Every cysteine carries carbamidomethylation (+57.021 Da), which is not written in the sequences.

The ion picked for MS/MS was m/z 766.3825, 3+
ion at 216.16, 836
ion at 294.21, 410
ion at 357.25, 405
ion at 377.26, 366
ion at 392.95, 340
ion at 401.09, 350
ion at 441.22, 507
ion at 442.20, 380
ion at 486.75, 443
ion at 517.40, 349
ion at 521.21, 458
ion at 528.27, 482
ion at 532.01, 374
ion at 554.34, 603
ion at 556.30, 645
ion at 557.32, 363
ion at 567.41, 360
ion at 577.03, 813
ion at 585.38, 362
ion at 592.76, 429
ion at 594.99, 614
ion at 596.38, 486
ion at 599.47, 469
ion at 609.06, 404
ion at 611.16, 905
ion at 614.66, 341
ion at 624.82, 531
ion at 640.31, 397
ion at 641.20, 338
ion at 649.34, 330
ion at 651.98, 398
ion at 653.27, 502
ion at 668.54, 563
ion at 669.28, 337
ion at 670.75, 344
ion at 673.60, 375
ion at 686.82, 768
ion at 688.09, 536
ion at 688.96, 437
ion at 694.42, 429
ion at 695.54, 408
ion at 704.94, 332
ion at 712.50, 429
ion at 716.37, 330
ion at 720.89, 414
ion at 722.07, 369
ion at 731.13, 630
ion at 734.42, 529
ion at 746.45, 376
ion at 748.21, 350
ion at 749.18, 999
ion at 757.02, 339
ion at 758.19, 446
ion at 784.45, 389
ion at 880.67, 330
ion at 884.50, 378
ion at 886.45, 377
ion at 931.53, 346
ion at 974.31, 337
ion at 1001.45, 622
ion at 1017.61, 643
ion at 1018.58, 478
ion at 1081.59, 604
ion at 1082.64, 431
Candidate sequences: {"SKAELSEEKVDPTSQNLFM(ox)K": "probable, 90%"}
Modified residues: oxidation on M19 | Elemental formula: C98H161N25O36S | Calculated monoisotopic mass: 2296.1257 Da | Share of listed intensity explained: 14% | Backbone bonds with an ion: 6 of 19 | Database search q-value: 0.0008
Marked peaks:
216.16	b(2)
294.21	y(2)
441.22	y(3)
554.34	y(4)
609.06	b(11)^2
712.50	y(12)^2
1081.59	y(9)
1082.64	y(9) M+1

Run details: Species: Mus musculus. Proteins were cut into peptides with trypsin. Fragment m/z values are accurate only to about 0.5.